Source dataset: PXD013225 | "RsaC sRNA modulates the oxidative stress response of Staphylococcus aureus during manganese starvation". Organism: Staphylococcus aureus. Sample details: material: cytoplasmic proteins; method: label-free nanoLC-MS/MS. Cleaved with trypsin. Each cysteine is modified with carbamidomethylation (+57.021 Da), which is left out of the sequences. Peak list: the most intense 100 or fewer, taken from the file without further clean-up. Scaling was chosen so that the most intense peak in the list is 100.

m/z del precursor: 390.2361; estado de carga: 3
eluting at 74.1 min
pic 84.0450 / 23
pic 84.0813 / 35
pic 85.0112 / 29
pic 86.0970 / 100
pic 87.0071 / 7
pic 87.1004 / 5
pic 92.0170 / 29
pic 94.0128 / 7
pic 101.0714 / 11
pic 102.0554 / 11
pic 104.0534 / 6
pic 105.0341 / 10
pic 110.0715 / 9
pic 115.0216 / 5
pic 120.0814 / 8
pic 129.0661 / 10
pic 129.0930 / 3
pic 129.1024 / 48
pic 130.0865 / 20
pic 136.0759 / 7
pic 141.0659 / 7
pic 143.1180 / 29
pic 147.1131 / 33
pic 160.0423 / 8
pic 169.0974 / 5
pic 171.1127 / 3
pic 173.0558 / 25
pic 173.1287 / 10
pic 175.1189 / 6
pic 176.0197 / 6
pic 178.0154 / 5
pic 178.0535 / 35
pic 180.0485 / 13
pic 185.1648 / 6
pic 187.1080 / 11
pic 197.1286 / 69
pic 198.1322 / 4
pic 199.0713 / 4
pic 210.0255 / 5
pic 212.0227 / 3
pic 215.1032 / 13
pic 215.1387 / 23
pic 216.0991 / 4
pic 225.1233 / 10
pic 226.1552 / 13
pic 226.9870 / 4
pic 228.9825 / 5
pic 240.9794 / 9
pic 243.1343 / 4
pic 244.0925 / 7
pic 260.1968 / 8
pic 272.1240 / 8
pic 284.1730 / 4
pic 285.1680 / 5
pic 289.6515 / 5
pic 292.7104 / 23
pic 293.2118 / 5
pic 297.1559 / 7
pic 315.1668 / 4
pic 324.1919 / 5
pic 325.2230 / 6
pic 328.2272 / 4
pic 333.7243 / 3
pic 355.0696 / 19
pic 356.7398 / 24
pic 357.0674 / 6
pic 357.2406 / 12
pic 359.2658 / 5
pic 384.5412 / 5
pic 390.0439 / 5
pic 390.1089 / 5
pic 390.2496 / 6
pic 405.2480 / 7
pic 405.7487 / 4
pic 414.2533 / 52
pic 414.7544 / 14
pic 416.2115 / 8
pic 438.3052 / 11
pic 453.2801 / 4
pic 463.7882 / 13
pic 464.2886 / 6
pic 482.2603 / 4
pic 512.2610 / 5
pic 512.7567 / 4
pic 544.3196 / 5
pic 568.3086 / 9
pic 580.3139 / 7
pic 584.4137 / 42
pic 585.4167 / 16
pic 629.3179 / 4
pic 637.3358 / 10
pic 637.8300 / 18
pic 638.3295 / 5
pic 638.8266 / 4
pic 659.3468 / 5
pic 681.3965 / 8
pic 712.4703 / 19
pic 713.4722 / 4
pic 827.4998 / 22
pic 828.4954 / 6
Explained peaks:
147.1131 y1 +K
260.1968 y2 +I
359.2658 y3 +V
584.4137 y5 +PK
292.7104 y5++
328.2272 y6++ +A
712.4703 y7 +G
356.7398 y7++
827.4998 y8 +D
414.2533 y8++
463.7882 y9++ +V
243.1343 b2 +EL
129.1024 y1-H2O
130.0865 y1-NH3
405.2480 y8-H2O++
225.1233 b2-H2O
324.1919 b3-H2O
102.0554 a1
215.1387 a2
244.0925 int. DGA
272.1240 int. VDG
325.2230 int. PKV
438.3052 int. PKVI
84.0450 imm(E-H2O)
84.0813 imm(K-NH3)
86.0970 imm(L/I)
87.1004 imm(L/I) isotope
293.2118 y5++ isotope
357.2406 y7++ isotope
405.7487 y8-H2O++ isotope
414.7544 y8++ isotope
464.2886 y9++ isotope
585.4167 y5 isotope
713.4722 y7 isotope
Best candidate: ELVDGAPKVIK
Estimated confidence: 99%
Competing matches: none in contention
PTMs: none
Chemical formula: C53H93N13O16
Precursor mass error: +0.1 ppm
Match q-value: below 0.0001
Protein match: Large ribosomal subunit protein bL12 (rplL, P66061)